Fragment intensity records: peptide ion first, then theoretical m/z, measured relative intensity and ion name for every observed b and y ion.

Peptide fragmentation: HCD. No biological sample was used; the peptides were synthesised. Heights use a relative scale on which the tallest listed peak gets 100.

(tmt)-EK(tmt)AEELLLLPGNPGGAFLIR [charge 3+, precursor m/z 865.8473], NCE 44
	523.300,100 = b5++
	579.842,60 = b6++
	1098.605,39 = y11
	458.779,31 = b4++
	1045.593,26 = b5
	636.384,25 = b7++
	830.488,23 = y8
	175.119,20 = y1
	1001.553,14 = y10
	1158.677,14 = b6
	916.550,9 = b4
	733.436,8 = y7
	1271.761,8 = b7
	676.414,6 = y6
	1211.690,6 = y12
	288.203,4 = y2
	359.213,4 = b1
	394.258,4 = b3++
	548.355,4 = y4
	716.471,4 = b2
	787.508,4 = b3
	358.739,3 = b2++
	692.926,3 = b8++
	1324.774,3 = y13
	401.287,2 = y3
	619.393,2 = y5
	944.531,2 = y9
	1384.845,2 = b8

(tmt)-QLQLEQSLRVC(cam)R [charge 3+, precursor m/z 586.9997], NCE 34
	459.751,100 = y7++
	599.371,96 = b3
	358.229,50 = b1
	471.313,45 = b2
	175.119,43 = y1
	701.385,42 = y11++
	841.498,40 = b5
	712.456,38 = b4
	792.940,25 = b11++
	434.218,22 = y3
	663.391,15 = b9++
	580.814,12 = y9++
	335.150,11 = y2
	644.843,11 = y10++
	352.205,6 = y5++
	395.721,6 = y6++
	712.925,5 = b10++
	524.272,4 = y8++
	969.557,3 = b6
	295.663,2 = y4++
	703.403,2 = y5
	790.435,2 = y6
	918.494,2 = y7
	1056.589,2 = b7

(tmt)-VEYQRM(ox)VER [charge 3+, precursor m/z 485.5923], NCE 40
	458.281,100 = b2
	175.119,89 = y1
	453.256,36 = b5++
	329.239,31 = b1
	621.345,28 = b3
	403.230,22 = y3
	304.162,15 = y2
	749.403,8 = b4
	550.265,4 = y4
	640.829,4 = b8++
	526.773,3 = b6++
	576.308,3 = b7++
	499.248,2 = y7++
	353.687,1 = y5++

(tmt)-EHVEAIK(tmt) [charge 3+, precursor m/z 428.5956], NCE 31
	496.272,100 = b2
	376.276,52 = y1
	560.397,45 = y3
	362.695,35 = b4++
	689.440,32 = y4
	248.639,28 = b2++
	489.360,28 = y2
	298.174,17 = b3++
	398.214,16 = b5++
	359.213,14 = b1
	595.340,7 = b3
	724.383,5 = b4
	795.420,4 = b5

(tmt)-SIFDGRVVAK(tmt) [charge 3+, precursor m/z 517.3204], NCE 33
	429.790,100 = y6++
	430.286,40 = b2
	692.382,21 = b4
	447.313,7 = y2
	453.256,6 = b6++
	546.381,5 = y3
	376.276,3 = y1
	645.450,3 = y4
	317.202,2 = b1
	577.355,2 = b3